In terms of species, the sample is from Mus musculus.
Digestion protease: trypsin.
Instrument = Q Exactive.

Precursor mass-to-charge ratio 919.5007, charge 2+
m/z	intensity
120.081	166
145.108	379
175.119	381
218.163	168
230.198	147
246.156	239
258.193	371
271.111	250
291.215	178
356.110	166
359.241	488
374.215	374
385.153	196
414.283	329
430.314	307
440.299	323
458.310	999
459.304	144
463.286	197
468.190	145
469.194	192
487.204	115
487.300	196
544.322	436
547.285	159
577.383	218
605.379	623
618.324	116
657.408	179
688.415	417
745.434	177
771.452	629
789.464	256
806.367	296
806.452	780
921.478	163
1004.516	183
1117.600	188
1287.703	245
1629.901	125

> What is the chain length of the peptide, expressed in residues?
Length: 15 residues.

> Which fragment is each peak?
immonium F 120.081, cleaved tag 145.108, y1 175.119, a1 218.163, b1 246.156, b2 374.215, a3 459.304, b3 487.300, b4 544.322, b5 657.408, y7 806.452, y8 921.478, y9-CH4SO 1004.516, y10-CH4SO 1117.600, y12-CH4SO 1287.703

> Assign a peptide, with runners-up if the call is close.
(+144.10)-TQLGLLM(+15.99)DGFNSLLR (near certain, 99%)

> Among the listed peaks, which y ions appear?
y1, y7 and y8.

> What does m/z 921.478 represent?
m/z 921.478 is due to y8, that is, the last 8 residues (DGFNSLLR), charge 1+.

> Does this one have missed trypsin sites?
Count: 0.